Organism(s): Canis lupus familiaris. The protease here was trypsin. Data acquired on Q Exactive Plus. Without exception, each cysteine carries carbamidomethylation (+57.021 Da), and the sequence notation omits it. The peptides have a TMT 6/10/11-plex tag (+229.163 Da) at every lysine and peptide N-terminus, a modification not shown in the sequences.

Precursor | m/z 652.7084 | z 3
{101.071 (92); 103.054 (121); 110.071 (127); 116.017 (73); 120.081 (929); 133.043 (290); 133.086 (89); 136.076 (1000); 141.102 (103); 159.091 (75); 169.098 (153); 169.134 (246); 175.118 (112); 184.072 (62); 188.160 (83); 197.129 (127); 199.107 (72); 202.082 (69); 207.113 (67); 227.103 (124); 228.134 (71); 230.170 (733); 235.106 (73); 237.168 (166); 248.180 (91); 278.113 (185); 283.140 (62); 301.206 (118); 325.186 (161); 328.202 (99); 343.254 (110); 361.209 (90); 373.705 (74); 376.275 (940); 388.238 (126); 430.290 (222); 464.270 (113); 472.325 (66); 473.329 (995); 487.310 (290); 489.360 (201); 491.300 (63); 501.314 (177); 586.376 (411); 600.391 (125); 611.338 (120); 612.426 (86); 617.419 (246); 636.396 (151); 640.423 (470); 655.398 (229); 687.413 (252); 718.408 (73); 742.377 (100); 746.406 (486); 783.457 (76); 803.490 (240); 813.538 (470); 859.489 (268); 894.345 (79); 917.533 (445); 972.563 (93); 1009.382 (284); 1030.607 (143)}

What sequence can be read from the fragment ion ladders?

Precursor: m/z 652.7084; charge: 3+; neutral mass: 1955.103 Da.

The y-ion series, read from the C-terminus, with a start of 19.018 (water plus a proton):
y1 376.275: +357.257 = K(+229.16)
y2 473.329: +97.054 = P
y3 636.396: +163.067 = Y
y4 783.457: +147.061 = F
What remains between the final y ion and the whole peptide (MH+)? 1172.65 = an open gap

The b ladder begins at 1.007 (a proton) and is read from the N-terminus:
b1 301.206: +300.199 = A with the terminal +229.16
b2 388.238: +87.032 = S
b3 487.310: +99.072 = V
b4 586.376: +99.066 = V
b5 746.406: +160.030 = C(+57.02)
b6 859.489: +113.083 = L/I
b7 972.563: +113.074 = L/I

Given the precursor mass, the b ion at 972.563 and the y ion at 783.457 break bonds that are 201.10 apart: an open gap

From these steps alone: ASVVCLL{201.10}FYPK. L stands for leucine or isoleucine, which have the same mass.

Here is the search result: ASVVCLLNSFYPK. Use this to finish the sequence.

NS accounts for the 201.10 gap (calc. 201.075).
The peptide's calculated mass is 1955.096 Da.

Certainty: very high
Peak annotations: {"y1": 376.275, "y2": 473.329, "y2++": 237.168, "y3": 636.396, "y4": 783.457, "b1": 301.206, "b2": 388.238, "b3": 487.310, "b4": 586.376, "b5": 746.406, "b6": 859.489, "b7": 972.563, "a5": 718.408, "int. NS-H2O": 184.072, "int. NS": 202.082, "int. SF-CO": 207.113, "int. LN": 228.134, "int. SF": 235.106, "Imm-F": 120.081, "Imm-C(cam)": 133.043, "Imm-Y": 136.076, "cleaved tag": 230.170}